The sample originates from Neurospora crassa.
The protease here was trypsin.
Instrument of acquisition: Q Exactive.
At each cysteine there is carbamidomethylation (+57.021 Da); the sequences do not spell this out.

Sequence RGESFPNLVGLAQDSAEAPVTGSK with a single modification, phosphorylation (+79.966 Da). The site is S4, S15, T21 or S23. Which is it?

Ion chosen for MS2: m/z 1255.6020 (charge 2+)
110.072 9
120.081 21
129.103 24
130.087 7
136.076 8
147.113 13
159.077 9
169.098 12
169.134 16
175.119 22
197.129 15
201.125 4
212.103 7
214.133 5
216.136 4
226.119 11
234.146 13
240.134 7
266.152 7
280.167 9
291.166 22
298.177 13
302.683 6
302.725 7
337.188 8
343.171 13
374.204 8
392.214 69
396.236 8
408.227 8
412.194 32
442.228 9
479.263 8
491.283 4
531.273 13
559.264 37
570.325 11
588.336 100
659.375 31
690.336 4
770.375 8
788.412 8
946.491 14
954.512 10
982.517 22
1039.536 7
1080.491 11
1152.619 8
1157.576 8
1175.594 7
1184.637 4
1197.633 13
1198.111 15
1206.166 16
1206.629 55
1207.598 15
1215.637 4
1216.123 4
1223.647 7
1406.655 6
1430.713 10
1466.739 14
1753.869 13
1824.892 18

y_10 at 946.491, b_9 at 1080.491 and y_15 at 1430.713 will fit S4 but will not fit S15. Localization to S4 is in line with y_4 at 392.214, y_6 at 588.336 and y_7 at 659.375; localization to T21 is not. Placement on S4 fits y_4 at 392.214, y_6 at 588.336 and y_7 at 659.375; placement on S23 does not. The site is S4: RGES[+79.9663]FPNLVGLAQDSAEAPVTGSK.

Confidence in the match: secure, 99%
Annotated peaks:
y_6 588.336
y_4 392.214
precursor-H3PO4²⁺ 1206.629
b_5-H3PO4 559.264
b_4-H3PO4 412.194
y_7 659.375
y_1-H2O 129.103
y_3 291.166
b_9-H3PO4 982.517
immonium F 120.081
b_18-H3PO4 1824.892
int(PV-CO) 169.134
int(PV) 197.129
y_10 946.491
b_14-H3PO4 1466.739
y_2 234.146
int(PVT) 298.177
y_1 147.113
b_17-H3PO4 1753.869
b_3 343.171
int(AP) 169.098
b_9 1080.491
y_6-H2O 570.325
y_15 1430.713
int(SA) 159.077
int(PVT-H2O) 280.167
int(PVTGS) 442.228
y_8 788.412
y_4-H2O 374.204
b_11-H3PO4 1152.619
int(PN) 212.103
y_1-NH3 130.087
b_12-H3PO4 1223.647
b_10-H3PO4 1039.536
b_2 214.133
int(VT) 201.125
y_2-H2O 216.136
y_5 491.283